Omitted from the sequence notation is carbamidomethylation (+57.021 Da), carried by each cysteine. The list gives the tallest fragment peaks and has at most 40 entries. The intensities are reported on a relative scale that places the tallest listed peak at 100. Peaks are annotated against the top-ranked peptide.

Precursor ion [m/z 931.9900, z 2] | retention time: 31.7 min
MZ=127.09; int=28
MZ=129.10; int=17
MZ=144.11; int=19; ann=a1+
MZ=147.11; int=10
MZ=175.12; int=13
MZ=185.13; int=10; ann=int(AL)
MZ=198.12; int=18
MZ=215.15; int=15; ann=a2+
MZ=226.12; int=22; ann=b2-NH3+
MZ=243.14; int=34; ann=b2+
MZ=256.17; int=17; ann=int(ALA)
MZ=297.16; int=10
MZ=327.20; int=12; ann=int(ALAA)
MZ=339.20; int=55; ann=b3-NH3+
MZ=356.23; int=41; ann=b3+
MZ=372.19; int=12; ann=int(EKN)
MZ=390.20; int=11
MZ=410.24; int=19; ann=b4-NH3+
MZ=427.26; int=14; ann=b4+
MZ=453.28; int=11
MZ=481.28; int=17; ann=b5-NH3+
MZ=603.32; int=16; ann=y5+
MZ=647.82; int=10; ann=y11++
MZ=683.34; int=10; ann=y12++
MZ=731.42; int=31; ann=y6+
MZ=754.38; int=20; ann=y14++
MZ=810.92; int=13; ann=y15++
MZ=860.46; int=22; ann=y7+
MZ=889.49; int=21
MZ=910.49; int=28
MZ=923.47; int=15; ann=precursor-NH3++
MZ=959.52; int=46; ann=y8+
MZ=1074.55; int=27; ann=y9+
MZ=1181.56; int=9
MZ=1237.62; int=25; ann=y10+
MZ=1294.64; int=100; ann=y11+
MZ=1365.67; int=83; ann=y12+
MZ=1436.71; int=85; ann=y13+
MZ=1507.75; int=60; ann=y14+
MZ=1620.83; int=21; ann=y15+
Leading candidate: (+43.01)-KALAAAGYDVEKNNSRI
Match confidence: very strong, 99%
Other possibilities: none
Chemical formula: C79H131N25O27
Calculated mass: 1861.9646 Da
Precursor error: +0.4 ppm
Matched intensity: 83%
Bond coverage: 11 of 16
Neutral mass: 1861.965 Da

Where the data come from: The sample originates from Homo sapiens. Recorded for this sample: clinical group: histologically normal; time: adult; material: natural killer cells; extract: basic reversed-phase peptide fractionation; method: basic reversed-phase fractionation, LTQ Orbitrap Elite; fraction: 22. The peptide ions were fragmented by HCD.